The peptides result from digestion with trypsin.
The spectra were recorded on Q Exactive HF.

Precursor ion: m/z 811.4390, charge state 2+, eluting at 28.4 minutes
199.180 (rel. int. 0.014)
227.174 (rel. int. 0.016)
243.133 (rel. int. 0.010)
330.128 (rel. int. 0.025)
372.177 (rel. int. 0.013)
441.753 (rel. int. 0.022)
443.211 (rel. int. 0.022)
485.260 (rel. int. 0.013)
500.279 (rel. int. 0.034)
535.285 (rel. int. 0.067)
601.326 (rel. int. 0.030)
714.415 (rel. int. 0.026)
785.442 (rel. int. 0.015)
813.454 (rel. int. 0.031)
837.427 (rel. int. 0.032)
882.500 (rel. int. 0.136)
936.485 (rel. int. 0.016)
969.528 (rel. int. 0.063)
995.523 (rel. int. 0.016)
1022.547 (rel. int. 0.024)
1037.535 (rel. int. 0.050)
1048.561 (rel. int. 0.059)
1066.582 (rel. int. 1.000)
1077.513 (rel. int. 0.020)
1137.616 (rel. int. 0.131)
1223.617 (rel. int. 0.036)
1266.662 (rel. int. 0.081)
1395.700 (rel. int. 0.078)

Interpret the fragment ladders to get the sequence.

The precursor is at m/z 811.4390, its charge is 2+, and its neutral mass is 1620.863 Da.

y series read C-terminus first; origin at water plus a proton (19.018):
y? 500.279: +481.261 = a gap, left open
y? 601.326: +101.047 = T
y? 714.415: +113.089 = L/I
y? 785.442: +71.027 = A
y? 882.500: +97.058 = P
y? 969.528: +87.028 = S
y? 1066.582: +97.054 = P
y? 1137.616: +71.034 = A
y? 1266.662: +129.046 = E
y? 1395.700: +129.038 = E
MH+ - last y ion: 226.17 = maybe L/I + L/I

The b ladder begins at 1.007 (a proton) and is read from the N-terminus:
b2 227.174: +226.167 = maybe L/I + L/I
b4 485.260: +258.086 = maybe E + E
b? 837.427: +352.167 = a gap, left open

Sequence with mass gaps: [226.167 Da]EEAPSPALT[481.261 Da]. L is written for L/I.

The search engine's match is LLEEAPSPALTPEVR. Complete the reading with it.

226.167 = LL (calculated 226.168)
481.261 = PEVR (calculated 481.265)
Total: 1620.872 Da calculated, 1620.863 Da from the precursor.

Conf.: firm
Marked peaks:
  500.28 y4
  601.33 y5
  714.42 y6
  785.44 y7
  882.50 y8
  441.75 y8++
  969.53 y9
  1066.58 y10
  1137.62 y11
  1266.66 y12
  1395.70 y13
  227.17 b2
  485.26 b4
  837.43 b8
  1048.56 y10-H2O
  199.18 a2
  243.13 int(LE)
  330.13 int(EEA)
  372.18 int(LEE)
  443.21 int(LEEA)